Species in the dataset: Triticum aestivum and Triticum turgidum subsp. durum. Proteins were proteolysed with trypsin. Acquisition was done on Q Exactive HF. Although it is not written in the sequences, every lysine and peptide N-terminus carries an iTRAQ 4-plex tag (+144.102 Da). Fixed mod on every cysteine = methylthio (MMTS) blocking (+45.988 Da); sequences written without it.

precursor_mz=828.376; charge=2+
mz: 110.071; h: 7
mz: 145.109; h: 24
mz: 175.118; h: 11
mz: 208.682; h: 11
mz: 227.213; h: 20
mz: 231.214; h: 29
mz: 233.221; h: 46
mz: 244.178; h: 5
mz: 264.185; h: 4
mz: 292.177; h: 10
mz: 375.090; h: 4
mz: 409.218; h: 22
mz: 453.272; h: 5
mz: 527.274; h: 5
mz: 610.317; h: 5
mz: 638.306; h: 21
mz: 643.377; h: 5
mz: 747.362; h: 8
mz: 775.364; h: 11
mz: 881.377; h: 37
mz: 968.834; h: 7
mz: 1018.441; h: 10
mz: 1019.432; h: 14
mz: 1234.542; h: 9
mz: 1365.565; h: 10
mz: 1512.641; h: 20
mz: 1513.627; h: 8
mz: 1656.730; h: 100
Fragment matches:
ion	m/z
y1 +R	175.118
y3 +FS	409.218
y7	881.377
y8 +H	1018.441
b1 +F	292.177
b4 +MSQ	638.306
b5 +H	775.364
a1	264.185
H immonium	110.071
whole tag	145.109
Likeliest peptide: FMSQHPEMDFSR 90%
Calculated monoisotopic mass: 1654.7354 Da
Share of listed intensity explained: 34%
Bond coverage: 5 of 11
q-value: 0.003
Residues whose order the peaks leave open: M2-Q4, P6-D9, F10-S11